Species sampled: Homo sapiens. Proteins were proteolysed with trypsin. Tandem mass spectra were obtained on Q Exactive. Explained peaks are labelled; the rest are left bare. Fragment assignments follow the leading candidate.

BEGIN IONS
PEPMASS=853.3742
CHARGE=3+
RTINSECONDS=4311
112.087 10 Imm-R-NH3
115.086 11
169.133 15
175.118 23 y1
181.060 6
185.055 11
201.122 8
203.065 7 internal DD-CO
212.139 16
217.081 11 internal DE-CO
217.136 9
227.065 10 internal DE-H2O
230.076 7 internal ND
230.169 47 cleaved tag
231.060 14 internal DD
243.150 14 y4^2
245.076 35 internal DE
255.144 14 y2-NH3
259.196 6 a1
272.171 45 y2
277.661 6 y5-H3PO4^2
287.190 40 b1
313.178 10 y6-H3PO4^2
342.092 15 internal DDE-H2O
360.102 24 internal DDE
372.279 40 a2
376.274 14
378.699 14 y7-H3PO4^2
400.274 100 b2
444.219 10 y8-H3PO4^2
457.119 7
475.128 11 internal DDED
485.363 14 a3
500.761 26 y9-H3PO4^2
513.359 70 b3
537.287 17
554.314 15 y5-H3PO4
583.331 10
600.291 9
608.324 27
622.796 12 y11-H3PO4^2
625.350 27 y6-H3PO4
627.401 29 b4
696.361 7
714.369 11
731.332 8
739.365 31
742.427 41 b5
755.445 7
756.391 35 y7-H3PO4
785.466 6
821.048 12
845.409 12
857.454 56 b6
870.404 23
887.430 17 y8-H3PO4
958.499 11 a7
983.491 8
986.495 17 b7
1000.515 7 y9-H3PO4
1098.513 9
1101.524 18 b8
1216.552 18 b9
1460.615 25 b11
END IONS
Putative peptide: (tmt)-GIINDDEDDEDLMMAS(ph)GRPR
Estimated probability: 99%
Modifications: a TMT 6/10/11-plex tag on the N-terminus and phosphorylation on S16; Theoretical neutral mass: 2557.1029 Da; Error: -0.8 ppm; Bonds covered: 13 of 19; Protein match: WD repeat and HMG-box DNA-binding protein 1 (WDHD1, O75717); Position in protein: 352-371; Order not fixed by the main ion series: E10-D11, L12-S16, G17-R18